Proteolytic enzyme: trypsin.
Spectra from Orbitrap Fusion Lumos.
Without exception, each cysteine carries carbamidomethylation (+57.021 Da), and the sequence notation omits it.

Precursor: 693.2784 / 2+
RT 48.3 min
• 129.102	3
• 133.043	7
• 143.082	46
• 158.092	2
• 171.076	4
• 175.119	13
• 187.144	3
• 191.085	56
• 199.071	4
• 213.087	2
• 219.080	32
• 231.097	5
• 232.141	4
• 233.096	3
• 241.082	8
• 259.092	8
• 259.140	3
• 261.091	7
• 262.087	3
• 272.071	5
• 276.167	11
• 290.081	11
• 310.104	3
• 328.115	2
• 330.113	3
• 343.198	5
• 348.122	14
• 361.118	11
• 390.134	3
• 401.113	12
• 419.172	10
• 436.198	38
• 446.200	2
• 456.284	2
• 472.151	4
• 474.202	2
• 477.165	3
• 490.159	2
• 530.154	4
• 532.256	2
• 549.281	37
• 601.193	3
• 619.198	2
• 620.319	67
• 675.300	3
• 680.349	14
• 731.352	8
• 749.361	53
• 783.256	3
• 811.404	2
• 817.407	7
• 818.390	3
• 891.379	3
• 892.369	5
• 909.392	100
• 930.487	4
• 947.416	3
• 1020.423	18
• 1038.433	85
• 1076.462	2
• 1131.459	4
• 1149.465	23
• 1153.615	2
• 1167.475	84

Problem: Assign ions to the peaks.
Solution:
133.04	immonium C(cam)
158.09	y(1)-NH3
175.12	y(1)
191.09	a(2)
219.08	b(2)
231.10	internal-EE-CO
233.10	internal-ME-CO
241.08	internal-EE-H2O
259.09	internal-EE
259.14	y(2)-NH3
261.09	internal-ME
262.09	internal-CT
272.07	internal-EC-H2O
276.17	y(2)
290.08	internal-EC
330.11	b(3)-H2O
348.12	b(3)
361.12	internal-CEA
390.13	internal-MEE
419.17	y(3)-NH3
436.20	y(3)
474.20	internal-CEAL
477.17	b(4)
490.16	internal-ECEA
532.26	y(4)-NH3
549.28	y(4)
620.32	y(5)
731.35	y(6)-H2O
749.36	y(6)
891.38	y(7)-H2O
892.37	y(7)-NH3
909.39	y(7)
1020.42	y(8)-H2O
1038.43	y(8)
1149.47	y(9)-H2O
1167.48	y(9)

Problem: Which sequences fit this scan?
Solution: SMEECEALCTR (0.99)

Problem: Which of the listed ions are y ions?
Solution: y1, y2, y3, y4, y5, y6, y7, y8 and y9.

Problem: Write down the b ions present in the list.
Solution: b2, b3 and b4.

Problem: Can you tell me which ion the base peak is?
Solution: The signal at m/z 909.392 corresponds to y(7), namely the last 7 residues (CEALCTR), charge 1+.